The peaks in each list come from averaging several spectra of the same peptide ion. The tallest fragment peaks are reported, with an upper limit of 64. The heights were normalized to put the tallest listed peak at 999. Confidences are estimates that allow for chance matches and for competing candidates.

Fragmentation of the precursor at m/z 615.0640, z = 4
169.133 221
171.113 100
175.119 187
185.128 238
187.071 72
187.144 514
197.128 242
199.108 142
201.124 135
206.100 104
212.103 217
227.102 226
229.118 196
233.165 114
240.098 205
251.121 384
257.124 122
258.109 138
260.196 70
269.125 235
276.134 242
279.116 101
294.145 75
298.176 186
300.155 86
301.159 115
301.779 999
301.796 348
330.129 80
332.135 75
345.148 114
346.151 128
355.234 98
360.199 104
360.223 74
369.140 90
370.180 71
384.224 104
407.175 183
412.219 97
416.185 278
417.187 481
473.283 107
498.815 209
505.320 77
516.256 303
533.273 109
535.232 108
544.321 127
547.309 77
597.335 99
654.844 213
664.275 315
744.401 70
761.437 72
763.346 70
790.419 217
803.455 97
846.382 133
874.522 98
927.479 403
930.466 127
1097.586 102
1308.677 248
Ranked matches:
1) MFQQEVTITAPNGLHTRPAAQF (prob. 0.99)
Molecular formula: C109H169N31O32S
Monoisotopic mass: 2456.2271 Da
Share of listed intensity explained: 28%
Marked peaks: 927.479 -> y8, 251.121 -> a2, 664.275 -> b5, 1308.677 -> y12, 276.134 -> y2-H2O, 269.125 -> int. PNG, 790.419 -> y7, 654.844 -> y12(2+), 407.175 -> b3, 846.382 -> b7-H2O, 533.273 -> y5, 535.232 -> b4, 1097.586 -> y10, 279.116 -> b2, 294.145 -> y2, 763.346 -> b6

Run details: The sample derives from Escherichia coli. Precursor fragmentation: HCD.